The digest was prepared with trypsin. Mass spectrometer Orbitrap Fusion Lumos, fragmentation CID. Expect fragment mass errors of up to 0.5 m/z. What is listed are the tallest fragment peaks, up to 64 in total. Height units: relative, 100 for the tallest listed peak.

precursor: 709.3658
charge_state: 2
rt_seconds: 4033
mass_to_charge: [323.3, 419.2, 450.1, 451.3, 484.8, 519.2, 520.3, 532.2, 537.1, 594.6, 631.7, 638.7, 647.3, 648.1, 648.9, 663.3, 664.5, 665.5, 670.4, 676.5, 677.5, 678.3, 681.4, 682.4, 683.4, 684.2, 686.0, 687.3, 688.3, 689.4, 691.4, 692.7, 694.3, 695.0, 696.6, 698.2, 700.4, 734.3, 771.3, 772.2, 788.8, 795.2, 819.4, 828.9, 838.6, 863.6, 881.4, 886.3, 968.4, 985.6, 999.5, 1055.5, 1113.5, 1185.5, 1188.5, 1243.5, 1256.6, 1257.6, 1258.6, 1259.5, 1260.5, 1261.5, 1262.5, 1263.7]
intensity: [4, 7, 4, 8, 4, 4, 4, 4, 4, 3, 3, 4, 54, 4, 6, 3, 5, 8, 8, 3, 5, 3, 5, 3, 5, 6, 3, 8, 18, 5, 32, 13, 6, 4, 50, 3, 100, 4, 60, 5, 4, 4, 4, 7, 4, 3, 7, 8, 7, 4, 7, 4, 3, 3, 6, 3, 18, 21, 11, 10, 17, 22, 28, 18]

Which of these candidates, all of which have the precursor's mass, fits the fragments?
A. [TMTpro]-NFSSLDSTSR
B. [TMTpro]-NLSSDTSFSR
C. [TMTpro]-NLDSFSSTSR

Select C ([TMTpro]-NLDSFSSTSR). The number of matched b and y ions is 7 for A, 5 for B and 14 for C.

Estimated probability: 99%
Identified fragments: [(450.1, "y4"), (537.1, "y5"), (684.2, "y6"), (771.3, "y7"), (886.3, "y8"), (999.5, "y9"), (419.2, "b1"), (647.3, "b3"), (734.3, "b4"), (881.4, "b5"), (968.4, "b6"), (1055.5, "b7"), (1243.5, "b9"), (519.2, "y5-H2O"), (520.3, "y5-NH3"), (700.4, "p-H2O^2"), (772.2, "y7+i")]